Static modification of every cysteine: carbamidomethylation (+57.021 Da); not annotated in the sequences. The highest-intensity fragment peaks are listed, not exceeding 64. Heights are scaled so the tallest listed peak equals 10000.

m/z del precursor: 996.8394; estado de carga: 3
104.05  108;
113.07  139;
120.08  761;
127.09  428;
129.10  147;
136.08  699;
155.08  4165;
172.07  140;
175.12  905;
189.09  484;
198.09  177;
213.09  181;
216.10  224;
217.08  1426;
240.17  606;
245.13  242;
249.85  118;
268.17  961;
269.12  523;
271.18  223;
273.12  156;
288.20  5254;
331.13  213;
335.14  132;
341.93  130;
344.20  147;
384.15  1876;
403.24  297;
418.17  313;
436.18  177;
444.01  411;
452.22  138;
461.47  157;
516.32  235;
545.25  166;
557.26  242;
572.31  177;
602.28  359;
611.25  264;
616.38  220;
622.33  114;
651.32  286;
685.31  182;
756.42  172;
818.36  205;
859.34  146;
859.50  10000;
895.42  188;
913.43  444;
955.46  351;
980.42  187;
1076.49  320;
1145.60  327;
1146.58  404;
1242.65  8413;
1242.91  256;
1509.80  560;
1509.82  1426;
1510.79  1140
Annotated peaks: {"175.12": "y(1)", "288.20": "y(2)", "403.24": "y(3)", "516.32": "y(4)", "859.50": "y(7)", "1145.60": "y(10)", "1242.65": "y(11)", "1509.80": "y(14)", "217.08": "b(2)", "818.36": "b(9)", "271.18": "y(2)-NH3", "557.26": "b(6)-H2O", "685.31": "b(8)-H2O", "913.43": "b(10)-H2O", "1076.49": "b(11)-H2O", "189.09": "a(2)", "127.09": "PG-CO internal", "155.08": "PG internal", "172.07": "GN internal", "198.09": "NT-H2O internal", "213.09": "DP internal", "216.10": "NT internal", "245.13": "PF internal", "268.17": "IPG internal", "269.12": "PGN internal", "331.13": "SGAD internal", "335.14": "YGN internal", "344.20": "PFV internal", "384.15": "PGND internal", "436.18": "YGNT internal", "572.31": "PFVLD internal", "120.08": "imm. F", "136.08": "imm. Y"}
Hits: {"SELGTSGADIYGNTIPGLPGNDPFVLDLR": 0.90}
Chemical formula: C132H206N34O45
Theoretical neutral mass: 2987.4876 Da
Intensity explained: 83%
Backbone bonds with an ion: 10 of 28
Precursor neutral mass: 2987.496 Da
Stretches of unproven order: S1-E2, L3-D9, I10-I15, P16-L18, G20-D22, P23-V25

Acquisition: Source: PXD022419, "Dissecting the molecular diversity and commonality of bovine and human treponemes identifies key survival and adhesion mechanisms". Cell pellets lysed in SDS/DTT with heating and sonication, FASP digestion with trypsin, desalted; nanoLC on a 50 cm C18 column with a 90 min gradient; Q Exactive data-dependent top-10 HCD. Cleavage enzyme: trypsin. Instrument used: Q Exactive.